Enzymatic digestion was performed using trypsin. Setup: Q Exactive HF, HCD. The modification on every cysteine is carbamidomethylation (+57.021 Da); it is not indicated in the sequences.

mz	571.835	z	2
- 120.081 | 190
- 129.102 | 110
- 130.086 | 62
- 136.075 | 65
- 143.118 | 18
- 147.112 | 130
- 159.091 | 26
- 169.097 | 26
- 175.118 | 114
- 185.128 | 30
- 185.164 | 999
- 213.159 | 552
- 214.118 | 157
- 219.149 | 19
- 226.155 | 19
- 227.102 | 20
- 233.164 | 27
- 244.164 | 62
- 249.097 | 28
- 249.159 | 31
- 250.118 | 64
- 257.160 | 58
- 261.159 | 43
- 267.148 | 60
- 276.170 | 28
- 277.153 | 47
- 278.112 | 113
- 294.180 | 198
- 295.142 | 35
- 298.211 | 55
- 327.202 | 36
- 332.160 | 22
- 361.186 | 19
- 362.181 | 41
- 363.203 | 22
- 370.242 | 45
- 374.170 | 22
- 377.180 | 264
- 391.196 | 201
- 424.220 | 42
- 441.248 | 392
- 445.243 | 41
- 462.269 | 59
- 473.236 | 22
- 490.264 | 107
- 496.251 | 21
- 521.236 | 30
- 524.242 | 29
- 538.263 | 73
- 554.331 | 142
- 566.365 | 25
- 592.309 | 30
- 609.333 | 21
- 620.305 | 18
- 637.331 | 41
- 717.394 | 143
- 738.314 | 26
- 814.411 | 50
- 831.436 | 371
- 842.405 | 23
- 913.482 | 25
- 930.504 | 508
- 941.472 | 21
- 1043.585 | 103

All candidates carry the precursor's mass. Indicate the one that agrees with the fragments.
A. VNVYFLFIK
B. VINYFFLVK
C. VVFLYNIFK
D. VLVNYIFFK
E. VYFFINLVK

D: VLVNYIFFK. Number of matched b and y ions: 3 for A, 7 for B, 4 for C, 9 for D and 2 for E.

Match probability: 99%
Fragment ions: [(185.164, "a2"), (213.159, "b2"), (930.504, "y7"), (441.248, "y3"), (831.436, "y6"), (377.180, "internal-VNY"), (391.196, "internal-NYI"), (294.180, "y2"), (120.081, "imm F"), (214.118, "internal-VN"), (717.394, "y5"), (554.331, "y4"), (147.112, "y1"), (278.112, "internal-NY"), (129.102, "y1-H2O"), (490.264, "internal-LVNY"), (1043.585, "y8"), (538.263, "internal-NYIF"), (136.075, "imm Y"), (250.118, "internal-NY-CO"), (130.086, "y1-NH3"), (267.148, "internal-FF-CO"), (814.411, "y6-NH3"), (277.153, "y2-NH3"), (261.159, "internal-IF"), (424.220, "y3-NH3"), (327.202, "internal-LVN"), (295.142, "internal-FF"), (276.170, "y2-H2O"), (233.164, "internal-IF-CO"), (913.482, "y7-NH3")]